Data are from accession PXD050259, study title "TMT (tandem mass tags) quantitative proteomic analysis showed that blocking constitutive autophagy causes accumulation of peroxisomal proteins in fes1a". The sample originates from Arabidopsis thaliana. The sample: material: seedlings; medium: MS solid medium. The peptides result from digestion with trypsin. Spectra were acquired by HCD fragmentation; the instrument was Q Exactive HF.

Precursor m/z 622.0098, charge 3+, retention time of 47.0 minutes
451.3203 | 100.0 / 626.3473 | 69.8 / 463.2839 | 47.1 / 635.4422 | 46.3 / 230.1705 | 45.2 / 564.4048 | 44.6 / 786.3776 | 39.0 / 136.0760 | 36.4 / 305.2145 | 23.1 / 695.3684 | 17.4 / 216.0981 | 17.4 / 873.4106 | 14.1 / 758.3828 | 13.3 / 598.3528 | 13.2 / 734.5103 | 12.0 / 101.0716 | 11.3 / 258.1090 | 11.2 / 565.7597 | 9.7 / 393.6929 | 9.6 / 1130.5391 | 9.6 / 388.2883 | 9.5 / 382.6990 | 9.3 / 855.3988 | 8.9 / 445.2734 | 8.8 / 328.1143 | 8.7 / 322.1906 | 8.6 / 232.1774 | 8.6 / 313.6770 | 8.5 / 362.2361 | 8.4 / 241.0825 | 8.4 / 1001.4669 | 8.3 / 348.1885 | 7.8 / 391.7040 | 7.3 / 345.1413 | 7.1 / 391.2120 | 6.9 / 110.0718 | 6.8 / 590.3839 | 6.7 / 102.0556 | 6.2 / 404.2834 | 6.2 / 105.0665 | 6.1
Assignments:
mz,ion
451.3203,y1 +K[+304.2071]
564.4048,y2 +I
635.4422,y3 +A
734.5103,y4 +V
362.2361,b1 +[+304.2071]-G
463.2839,b2 +T
626.3473,b3 +Y
786.3776,b4 +C[+57.0215]
873.4106,b5 +S
1001.4669,b6 +Q
445.2734,b2-H2O
855.3988,b5-H2O
598.3528,a3
758.3828,a4
216.0981,int(SQ)
258.1090,int(QE)
345.1413,int(SQE)
101.0716,immonium Q
102.0556,immonium E
136.0760,immonium Y
305.2145,tag ion
Interpretation: [+304.2071]-GTYC[+57.0215]SQEVAIK[+304.2071]
Conf.: 99%
Modified residues: a TMTpro tag on the N-terminus, carbamidomethylation on C4 and a TMTpro tag on K11
Molecular formula: C69[13C]14H136N16[15N]4O25S
Calculated mass: 1863.0057 Da
Explained intensity: 73%
Bond coverage: 10 of 10
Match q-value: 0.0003
Precursor neutral mass: 1863.008 Da
Order not shown by the fragments: none